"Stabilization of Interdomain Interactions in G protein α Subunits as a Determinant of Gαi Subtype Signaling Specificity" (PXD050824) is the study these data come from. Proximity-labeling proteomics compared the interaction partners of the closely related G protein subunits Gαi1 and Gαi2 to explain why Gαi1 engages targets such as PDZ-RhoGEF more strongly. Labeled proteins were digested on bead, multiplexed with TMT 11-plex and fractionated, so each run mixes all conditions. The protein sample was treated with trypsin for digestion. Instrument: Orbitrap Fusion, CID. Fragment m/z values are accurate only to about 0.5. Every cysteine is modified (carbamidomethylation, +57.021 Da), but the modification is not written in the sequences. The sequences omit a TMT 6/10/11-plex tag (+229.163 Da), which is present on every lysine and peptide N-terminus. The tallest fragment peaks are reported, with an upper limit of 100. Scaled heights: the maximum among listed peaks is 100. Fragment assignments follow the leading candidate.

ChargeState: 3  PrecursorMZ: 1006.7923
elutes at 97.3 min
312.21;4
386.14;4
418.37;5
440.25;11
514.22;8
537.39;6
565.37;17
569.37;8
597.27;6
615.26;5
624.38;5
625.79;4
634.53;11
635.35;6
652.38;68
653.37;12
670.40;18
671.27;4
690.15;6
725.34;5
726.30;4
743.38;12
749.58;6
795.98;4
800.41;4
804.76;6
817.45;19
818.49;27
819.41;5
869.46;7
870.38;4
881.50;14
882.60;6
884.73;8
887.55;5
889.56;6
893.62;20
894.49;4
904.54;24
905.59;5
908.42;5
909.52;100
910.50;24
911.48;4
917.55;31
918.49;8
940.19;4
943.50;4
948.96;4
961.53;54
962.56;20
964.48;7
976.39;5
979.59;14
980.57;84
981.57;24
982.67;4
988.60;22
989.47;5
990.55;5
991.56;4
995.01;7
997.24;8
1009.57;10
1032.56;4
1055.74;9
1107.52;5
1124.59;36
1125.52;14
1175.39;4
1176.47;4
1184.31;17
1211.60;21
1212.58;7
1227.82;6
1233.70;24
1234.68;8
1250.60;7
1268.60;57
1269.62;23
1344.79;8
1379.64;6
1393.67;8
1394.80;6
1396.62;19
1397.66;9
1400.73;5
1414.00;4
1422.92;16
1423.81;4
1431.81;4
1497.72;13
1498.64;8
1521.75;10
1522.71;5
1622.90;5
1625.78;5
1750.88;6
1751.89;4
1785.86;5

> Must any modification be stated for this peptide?
None to report.

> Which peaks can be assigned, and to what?
y2 +HR 312.21; y3 +Q 440.25; y4 +E 569.37; y5 +T 670.40; y6 +F 817.45; y8 +GS 961.53; y9 +Y 1124.59; y10 +S 1211.60; y11 +G 1268.60; y12 +Q 1396.62; y13 +T 1497.72; y14 +Q 1625.78; y15 +C 1785.86; y15++ 893.62; y18++ +VPQ 1055.74; y20++ +PC 1184.31; y21++ +S 1227.82; y23++ +SF 1344.79; b2 +TS 418.37; b3 +F 565.37; b4 +S 652.38; b6 +PC 909.52; b9 +VPQ 1233.70; b10 +C 1393.67; b11 +Q 1521.75; b12 +T 1622.90; b13 +Q 1750.88; b23++ 1422.92; y6-NH3 800.41; y7-NH3 887.55; y8-H2O 943.50; y9-NH3 1107.52; y11-H2O 1250.60; y12-NH3 1379.64; b7-H2O 990.55; a3 537.39; a4 624.38; a6 881.50; a7 980.57; y7 or b14++ 904.54; y5 isotope 671.27; b6 isotope 910.50; y8 isotope 962.56; b7-H2O isotope 991.56; y9 isotope 1125.52; y10 isotope 1212.58; b9 isotope 1234.68; y11 isotope 1269.62; b10 isotope 1394.80; y12 isotope 1397.66; y13 isotope 1498.64; b11 isotope 1522.71; b13 isotope 1751.89

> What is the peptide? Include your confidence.
TSFSPCVPQCQTQGSYGSFTEQHR 99%

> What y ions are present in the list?
y2, y3, y4, y5, y6, y8, y9, y10, y11, y12, y13, y14, y15, y18, y20, y21 and y23.